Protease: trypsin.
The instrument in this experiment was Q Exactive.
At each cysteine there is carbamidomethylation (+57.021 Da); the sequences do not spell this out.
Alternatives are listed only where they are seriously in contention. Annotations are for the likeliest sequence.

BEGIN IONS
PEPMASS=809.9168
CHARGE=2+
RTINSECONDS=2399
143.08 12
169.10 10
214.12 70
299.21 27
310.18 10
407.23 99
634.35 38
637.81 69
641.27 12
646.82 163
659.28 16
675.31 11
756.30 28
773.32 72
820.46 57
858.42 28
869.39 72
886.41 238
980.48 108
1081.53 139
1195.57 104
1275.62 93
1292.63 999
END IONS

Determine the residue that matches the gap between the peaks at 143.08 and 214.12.
Delta = 71.04; match: alanine (A) (residue mass 71.04).

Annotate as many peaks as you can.
310.18: y2
407.23: y3
634.35: y5
820.46: y7
980.48: y8
1081.53: y9
1195.57: y10
1292.63: y11
646.82: y11^2
143.08: b2
214.12: b3
886.41: b9
637.81: y11-H2O^2
869.39: b9-NH3
858.42: a9
659.28: int(PNTCSV)

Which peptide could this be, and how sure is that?
AAALPNTCSVNIPYK, 99%

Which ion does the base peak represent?
m/z 1292.63, ion y11, the last 11 residues (PNTCSVNIPYK), charge 1+.